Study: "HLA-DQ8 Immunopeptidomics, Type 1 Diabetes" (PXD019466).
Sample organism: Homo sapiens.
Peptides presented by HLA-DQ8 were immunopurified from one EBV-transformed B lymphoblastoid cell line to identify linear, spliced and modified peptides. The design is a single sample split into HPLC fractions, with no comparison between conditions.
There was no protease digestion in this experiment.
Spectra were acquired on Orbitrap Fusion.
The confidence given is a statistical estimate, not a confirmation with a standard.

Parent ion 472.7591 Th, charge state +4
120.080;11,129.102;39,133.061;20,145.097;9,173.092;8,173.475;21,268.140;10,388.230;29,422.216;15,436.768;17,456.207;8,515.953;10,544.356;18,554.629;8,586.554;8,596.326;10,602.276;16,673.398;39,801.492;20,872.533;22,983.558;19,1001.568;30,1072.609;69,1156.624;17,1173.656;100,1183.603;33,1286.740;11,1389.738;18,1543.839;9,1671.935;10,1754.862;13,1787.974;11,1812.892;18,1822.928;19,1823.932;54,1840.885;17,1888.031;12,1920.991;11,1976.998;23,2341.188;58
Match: TDKEQLTAEAKELRQK
Chance of being right: 99%
Calculated mass: 1887.0062 Da
Bonds covered: 11 of 15
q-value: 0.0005
Protein's organism: Homo sapiens
Neutral mass: 1887.007 Da
Residues whose order the peaks leave open: E4-Q5, L13-K16
Marked peaks:
y10	1173.656
y9	1072.609
y1-18	129.102
y5	673.398
y8	1001.568
y7	872.533
y6	801.492
y8-18	983.558
y4	544.356
y7(2+)	436.768
y10-17	1156.624
b5	602.276
y11	1286.740
y14	1671.935
y15(3+)	596.326
y13	1543.839
b3(2+)	173.092
b4-18	456.207